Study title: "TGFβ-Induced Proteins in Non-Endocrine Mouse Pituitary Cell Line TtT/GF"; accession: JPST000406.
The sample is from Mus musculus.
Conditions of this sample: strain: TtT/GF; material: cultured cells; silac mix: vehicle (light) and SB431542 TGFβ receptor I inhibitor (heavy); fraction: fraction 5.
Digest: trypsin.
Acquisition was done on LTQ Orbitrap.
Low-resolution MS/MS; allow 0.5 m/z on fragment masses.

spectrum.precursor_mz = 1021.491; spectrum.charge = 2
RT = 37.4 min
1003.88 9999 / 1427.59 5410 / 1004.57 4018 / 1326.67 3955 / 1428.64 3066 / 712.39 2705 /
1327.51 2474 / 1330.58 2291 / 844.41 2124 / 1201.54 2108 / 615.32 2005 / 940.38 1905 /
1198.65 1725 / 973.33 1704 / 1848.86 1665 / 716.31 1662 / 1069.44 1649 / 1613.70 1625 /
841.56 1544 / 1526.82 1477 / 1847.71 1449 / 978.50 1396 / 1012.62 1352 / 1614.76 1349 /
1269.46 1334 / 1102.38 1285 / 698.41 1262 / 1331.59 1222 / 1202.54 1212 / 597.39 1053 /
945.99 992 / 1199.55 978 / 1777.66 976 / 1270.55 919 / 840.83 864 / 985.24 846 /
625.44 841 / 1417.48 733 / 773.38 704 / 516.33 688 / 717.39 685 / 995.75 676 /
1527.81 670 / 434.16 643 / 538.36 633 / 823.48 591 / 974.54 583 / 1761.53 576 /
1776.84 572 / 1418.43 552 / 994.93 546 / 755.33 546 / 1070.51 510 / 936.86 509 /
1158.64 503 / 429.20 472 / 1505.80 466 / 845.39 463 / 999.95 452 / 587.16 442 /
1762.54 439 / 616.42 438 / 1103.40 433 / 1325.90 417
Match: GHAYSVTGAEEVESSGSLQK[Label:13C(6)] [0.99]
Residues the ladder does not order: G1-H2, G16-K20
Fragment ions:
429.20	b4
516.33	b5
538.36	y5
587.16	a6
597.39	b6-H2O
615.32	b6
616.42	b6 isotope
625.44	y6
698.41	b7-H2O
712.39	y7
716.31	b7
717.39	b7 isotope
755.33	b8-H2O
773.38	b8
823.48	y8-H2O
841.56	y8
844.41	b9
845.39	b9 isotope
940.38	y9
973.33	b10
1012.62	precursor-H2O^2
1069.44	y10
1070.51	y10 isotope
1102.38	b11
1103.40	b11 isotope
1198.65	y11
1199.55	y11 isotope
1201.54	b12
1202.54	b12 isotope
1269.46	y12
1270.55	y12 isotope
1326.67	y13
1327.51	y13 isotope
1330.58	b13
1331.59	b13 isotope
1417.48	b14
1418.43	b14 isotope
1427.59	y14
1428.64	y14 isotope
1526.82	y15
1527.81	y15 isotope
1613.70	y16
1614.76	y16 isotope
1776.84	y17
1847.71	y18
1848.86	y18 isotope